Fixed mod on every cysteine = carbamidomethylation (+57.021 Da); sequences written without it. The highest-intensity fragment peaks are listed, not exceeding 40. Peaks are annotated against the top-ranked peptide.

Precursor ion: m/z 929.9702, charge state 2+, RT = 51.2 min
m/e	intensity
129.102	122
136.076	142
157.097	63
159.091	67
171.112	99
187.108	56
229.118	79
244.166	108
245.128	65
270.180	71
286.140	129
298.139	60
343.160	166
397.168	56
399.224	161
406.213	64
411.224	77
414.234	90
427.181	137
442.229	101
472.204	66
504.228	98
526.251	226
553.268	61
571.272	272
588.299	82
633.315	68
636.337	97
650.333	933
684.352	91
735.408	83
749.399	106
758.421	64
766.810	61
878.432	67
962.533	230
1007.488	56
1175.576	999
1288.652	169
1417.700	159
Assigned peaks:
y3 +MQK 406.21
y5 +PF 650.33
y6 +V 749.40
y7 +E 878.43
y8 +E 1007.49
y10 +PA 1175.58
y10^2 588.30
y11 +I 1288.65
y12 +E 1417.70
b3 +GDL 286.14
b4 +G 343.16
b5 +V 442.23
b6 +E 571.27
b7 +I 684.35
y1-18 129.10
y5-17 633.32
b6-18 553.27
a5 414.23
internal GV 157.10
internal LG 171.11
internal DL 229.12
internal PF 245.13
internal LGV 270.18
internal PAE 298.14
internal LGVE 399.22
internal EIPA 411.22
internal PAEE 427.18
internal PFMQ 504.23
internal PAEEV 526.25
Ranking:
- GDLGVEIPAEEVPFMQK, 99%
Modifications: none | Calculated mass: 1857.9183 Da | Precursor mass error: +4.1 ppm | Matched intensity: 83% | Bonds covered: 10 of 16 | From protein: Pyruvate kinase (pyk, B0M9Z8) | Precursor neutral mass: 1857.926 Da

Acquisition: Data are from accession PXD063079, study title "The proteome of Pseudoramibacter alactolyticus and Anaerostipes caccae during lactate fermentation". Organisms in this study: Anaerostipes caccae and Pseudoramibacter alactolyticus. Sample conditions: material: cells; time: mid-exponential phase. The peptides come from proteins digested with trypsin. Setup: Q Exactive, HCD.